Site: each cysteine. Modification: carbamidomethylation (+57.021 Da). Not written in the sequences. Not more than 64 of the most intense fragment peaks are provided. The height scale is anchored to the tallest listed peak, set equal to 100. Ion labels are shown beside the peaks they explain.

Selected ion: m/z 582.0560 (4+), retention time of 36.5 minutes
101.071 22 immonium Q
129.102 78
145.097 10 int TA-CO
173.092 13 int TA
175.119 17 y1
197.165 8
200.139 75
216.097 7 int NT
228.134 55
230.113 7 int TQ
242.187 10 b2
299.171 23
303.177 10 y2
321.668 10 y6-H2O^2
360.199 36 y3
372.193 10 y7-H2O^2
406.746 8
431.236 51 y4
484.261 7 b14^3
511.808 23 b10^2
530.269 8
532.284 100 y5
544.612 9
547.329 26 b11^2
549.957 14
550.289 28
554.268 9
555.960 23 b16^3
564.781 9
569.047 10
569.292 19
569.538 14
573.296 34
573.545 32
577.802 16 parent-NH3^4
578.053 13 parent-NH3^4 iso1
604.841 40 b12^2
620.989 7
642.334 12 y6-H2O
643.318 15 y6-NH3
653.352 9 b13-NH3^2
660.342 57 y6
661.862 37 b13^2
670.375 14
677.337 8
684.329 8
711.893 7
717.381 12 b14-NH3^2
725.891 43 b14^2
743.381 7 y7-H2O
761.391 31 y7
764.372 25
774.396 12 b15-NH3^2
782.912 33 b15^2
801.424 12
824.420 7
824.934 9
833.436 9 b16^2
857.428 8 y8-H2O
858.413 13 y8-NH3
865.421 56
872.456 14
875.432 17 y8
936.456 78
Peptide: KLTAANGRPIADNQNTQTAGQR, very strong
Modifications: none | Chemical formula: C94H161N35O34 | Theoretical neutral mass: 2324.1945 Da | Precursor mass error: +0.2 ppm | Share of listed intensity explained: 53% | Bond coverage: 13 of 21 | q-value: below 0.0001
Further peaks fit a co-eluting peptide: NLATSQM[Oxidation]VQR, charge 2, m/z 582.29; its peaks: b2 at 228.134; b3 at 299.171; y5 at 677.337; y6 at 764.372; y7 at 865.421; y8 at 936.456

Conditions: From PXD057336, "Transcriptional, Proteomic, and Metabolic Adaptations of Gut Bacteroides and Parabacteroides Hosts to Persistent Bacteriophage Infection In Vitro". For digestion, trypsin was used. Precursors were fragmented using HCD; instrument: Orbitrap Exploris 480.